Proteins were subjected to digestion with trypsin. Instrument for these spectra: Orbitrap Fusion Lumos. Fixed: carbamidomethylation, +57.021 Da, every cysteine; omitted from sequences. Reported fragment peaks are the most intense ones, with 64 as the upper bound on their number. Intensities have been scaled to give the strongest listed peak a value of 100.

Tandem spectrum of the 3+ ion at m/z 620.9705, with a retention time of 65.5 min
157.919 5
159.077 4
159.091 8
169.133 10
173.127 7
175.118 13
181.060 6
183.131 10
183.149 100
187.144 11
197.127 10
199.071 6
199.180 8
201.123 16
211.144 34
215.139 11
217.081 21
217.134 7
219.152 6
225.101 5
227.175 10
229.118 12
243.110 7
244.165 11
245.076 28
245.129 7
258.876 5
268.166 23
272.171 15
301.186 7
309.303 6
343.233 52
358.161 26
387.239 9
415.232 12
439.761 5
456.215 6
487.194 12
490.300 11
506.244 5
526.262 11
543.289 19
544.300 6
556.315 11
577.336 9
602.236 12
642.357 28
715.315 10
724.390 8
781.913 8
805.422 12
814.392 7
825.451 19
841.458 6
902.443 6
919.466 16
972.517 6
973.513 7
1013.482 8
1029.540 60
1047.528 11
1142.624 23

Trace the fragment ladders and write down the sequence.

The precursor, m/z 620.9705 with charge state 3+, has neutral mass 1859.890 Da.

y-ion series, C-terminus onward, starting at 19.018 (water plus a proton):
y2 244.165: +225.147 = a mass that would fit K + P
y3 301.186: +57.021 = G
y4 415.232: +114.046 = N
y5 543.289: +128.057 = Q
y6 642.357: +99.068 = V
y7 805.422: +163.065 = Y
y8 919.466: +114.044 = N
y9 1047.528: +128.062 = Q
From the final y ion to the whole peptide (MH+): 813.37 = a gap, left open

b series, reading in from the N-terminus, initial value a proton (1.007):
b2 245.076: +244.069 = a mass that would fit D + E, or M(+15.99) + P
b3 358.161: +113.085 = L/I
b5 602.236: +244.075 = a mass that would fit D + E, or M(+15.99) + P
b6 715.315: +113.079 = L/I
b7 814.392: +99.077 = V

These steps get as far as <244.069>L<244.075>LVQNYVQNG<225.147>, leaving the gaps open. L = Leu or Ile.

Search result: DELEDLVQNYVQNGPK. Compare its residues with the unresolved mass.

DE weighs 244.070, for the gap of 244.069.
ED weighs 244.070, for the gap of 244.075.
PK weighs 225.148, for the gap of 225.147.
Its calculated mass is 1859.890 Da, and the precursor gives 1859.890.

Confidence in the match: very strong, 99%
Identified fragments: a2 = 217.081; y2 = 244.165; b2 = 245.076; y3 = 301.186; b3 = 358.161; y4 = 415.232; y5-NH3 = 526.262; y5 = 543.289; b5 = 602.236; y6 = 642.357; b6 = 715.315; y7 = 805.422; b7 = 814.392; y8-NH3 = 902.443; y8 = 919.466; y9 = 1047.528